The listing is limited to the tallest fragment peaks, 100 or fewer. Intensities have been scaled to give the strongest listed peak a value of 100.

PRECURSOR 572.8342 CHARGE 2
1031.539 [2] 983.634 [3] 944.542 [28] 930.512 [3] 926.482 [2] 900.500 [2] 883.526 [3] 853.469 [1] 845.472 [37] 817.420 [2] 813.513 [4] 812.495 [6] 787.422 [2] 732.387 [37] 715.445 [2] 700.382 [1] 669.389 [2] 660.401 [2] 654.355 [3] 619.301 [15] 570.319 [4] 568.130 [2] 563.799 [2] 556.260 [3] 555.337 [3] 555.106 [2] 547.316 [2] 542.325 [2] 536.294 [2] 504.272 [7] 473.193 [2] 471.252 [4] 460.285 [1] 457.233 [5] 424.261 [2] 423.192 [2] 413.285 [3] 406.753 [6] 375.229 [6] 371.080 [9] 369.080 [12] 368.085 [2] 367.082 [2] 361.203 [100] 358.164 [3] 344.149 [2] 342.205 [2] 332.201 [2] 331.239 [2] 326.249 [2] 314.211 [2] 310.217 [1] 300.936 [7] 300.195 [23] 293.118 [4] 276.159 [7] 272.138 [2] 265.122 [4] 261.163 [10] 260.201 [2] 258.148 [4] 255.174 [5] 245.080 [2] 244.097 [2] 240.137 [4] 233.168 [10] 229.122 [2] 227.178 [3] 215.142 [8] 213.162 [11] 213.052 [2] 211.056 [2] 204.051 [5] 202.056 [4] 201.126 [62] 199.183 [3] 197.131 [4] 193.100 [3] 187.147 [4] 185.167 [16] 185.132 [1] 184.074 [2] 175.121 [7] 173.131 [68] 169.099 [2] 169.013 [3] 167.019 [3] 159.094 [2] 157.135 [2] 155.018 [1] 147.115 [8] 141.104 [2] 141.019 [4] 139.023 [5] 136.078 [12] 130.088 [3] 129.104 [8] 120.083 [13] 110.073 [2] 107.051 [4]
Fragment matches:
- y1, 147.115
- y2, 276.159
- y3, 375.229
- y4, 504.272
- y5, 619.301
- y6, 732.387
- y7, 845.472
- y8, 944.542
- b2, 201.126
- b3, 300.195
- b4, 413.285
- y1-H2O, 129.104
- y1-NH3, 130.088
- y2-H2O, 258.148
- a2, 173.131
- internal-LV-CO, 185.167
- internal-LI-CO, 199.183
- internal-LV, 213.162
- internal-LI, 227.178
- internal-ID, 229.122
- internal-DE, 245.080
- internal-LVL, 326.249
- internal-LID, 342.205
- internal-DEV, 344.149
- internal-IDE, 358.164
- internal-IDEV, 457.233
- internal-LIDE, 471.252
- internal-DEVE, 473.193
Likeliest peptide: SLVLIDEVEK
Assignment confidence: almost certain
Formula: C51H89N11O18
Cleavages seen: 8 of 9
Measured neutral mass: 1143.654 Da
Cleavage: one end was not made by the enzyme

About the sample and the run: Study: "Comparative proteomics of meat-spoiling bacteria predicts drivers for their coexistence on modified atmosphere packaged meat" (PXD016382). Conditions of this sample: material: bacterial cells; medium: meat simulation medium; time: exponential growth phase. The peptides come from proteins digested with trypsin. Spectra from Q Exactive HF-X, fragmentation method HCD.